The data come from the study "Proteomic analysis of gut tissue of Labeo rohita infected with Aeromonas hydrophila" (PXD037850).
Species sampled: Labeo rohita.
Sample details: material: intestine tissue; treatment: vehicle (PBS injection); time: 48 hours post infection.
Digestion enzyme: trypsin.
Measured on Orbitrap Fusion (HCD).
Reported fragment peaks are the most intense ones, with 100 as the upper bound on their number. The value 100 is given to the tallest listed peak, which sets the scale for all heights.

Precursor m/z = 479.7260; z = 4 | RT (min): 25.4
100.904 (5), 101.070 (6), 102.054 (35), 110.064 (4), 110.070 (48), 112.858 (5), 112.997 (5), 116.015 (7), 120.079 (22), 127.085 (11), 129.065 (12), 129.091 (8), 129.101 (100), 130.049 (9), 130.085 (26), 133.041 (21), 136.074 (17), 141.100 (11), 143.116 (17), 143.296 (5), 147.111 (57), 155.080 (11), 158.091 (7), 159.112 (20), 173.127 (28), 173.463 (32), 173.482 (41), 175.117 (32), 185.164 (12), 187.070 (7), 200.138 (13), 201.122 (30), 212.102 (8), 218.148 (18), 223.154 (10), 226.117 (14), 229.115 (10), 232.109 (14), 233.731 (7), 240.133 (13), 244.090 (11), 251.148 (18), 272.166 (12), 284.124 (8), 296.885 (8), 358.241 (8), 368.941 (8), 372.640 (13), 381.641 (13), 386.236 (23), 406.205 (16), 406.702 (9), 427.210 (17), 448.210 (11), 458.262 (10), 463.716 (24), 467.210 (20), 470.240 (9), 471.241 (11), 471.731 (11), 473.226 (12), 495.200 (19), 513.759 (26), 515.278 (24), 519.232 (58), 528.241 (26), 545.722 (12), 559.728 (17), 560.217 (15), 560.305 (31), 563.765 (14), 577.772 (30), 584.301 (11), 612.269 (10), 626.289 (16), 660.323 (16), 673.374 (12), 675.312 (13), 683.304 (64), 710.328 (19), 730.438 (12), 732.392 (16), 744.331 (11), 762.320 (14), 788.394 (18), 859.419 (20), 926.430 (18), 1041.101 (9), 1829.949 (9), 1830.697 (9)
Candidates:
1) KGTVEC[+57.0215]SVEDKGNSSYR - very strong, 99%
Monoisotopic mass: 1914.8742 Da | Explained intensity: 28% | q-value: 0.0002 | Neutral mass: 1914.875 Da | Order taken from the database: K1-V4, N13-Y16
Peak labels:
102.054 → Imm-E
133.041 → Imm-C(cam)
136.074 → Imm-Y
158.091 → y1-17
175.117 → y1
358.241 → a4
386.236 → b4
406.205 → y7^2
463.716 → y8^2
515.278 → b5
519.232 → y9-18^2
528.241 → y9^2
577.772 → y10^2
626.289 → y5
675.312 → b6
683.304 → y6
744.331 → b7-18
926.430 → y8